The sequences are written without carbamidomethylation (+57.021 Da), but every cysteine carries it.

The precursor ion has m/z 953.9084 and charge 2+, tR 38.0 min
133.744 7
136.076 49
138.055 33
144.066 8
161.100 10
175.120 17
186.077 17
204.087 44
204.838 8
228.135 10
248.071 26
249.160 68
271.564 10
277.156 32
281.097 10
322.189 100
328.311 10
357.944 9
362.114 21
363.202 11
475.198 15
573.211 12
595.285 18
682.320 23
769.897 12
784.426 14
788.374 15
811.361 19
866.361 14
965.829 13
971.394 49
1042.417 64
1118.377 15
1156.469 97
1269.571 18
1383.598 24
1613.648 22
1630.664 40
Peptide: YISCNLNACESGTDFR [0.99]
Modified residues: only the fixed ones
Molecular formula: C78H119N23O29S2
Mass error: +1.9 ppm
Bond coverage: 9 of 15
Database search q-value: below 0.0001
Observed mass: 1905.802 Da
Order not fixed by the main ion series: Y1-I2, S3-C4, N5-L6, N7-A8, G12-D14
Identified fragments: 322.189 is y2 | 1156.469 is y10 | 249.160 is a2 | 971.394 is y8 | 136.076 is imm Y | 1630.664 is y14 | 277.156 is b2 | 248.071 is int. SC | 1383.598 is y12 | 682.320 is y6 | 1613.648 is y14-NH3 | 362.114 is int. SCN | 811.361 is y7 | 595.285 is y5 | 175.120 is y1 | 475.198 is int. ISCN | 228.135 is int. NL

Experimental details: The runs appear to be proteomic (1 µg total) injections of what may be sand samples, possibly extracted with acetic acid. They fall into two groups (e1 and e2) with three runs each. Protein digestion was performed with trypsin. Tandem mass spectra were obtained by HCD.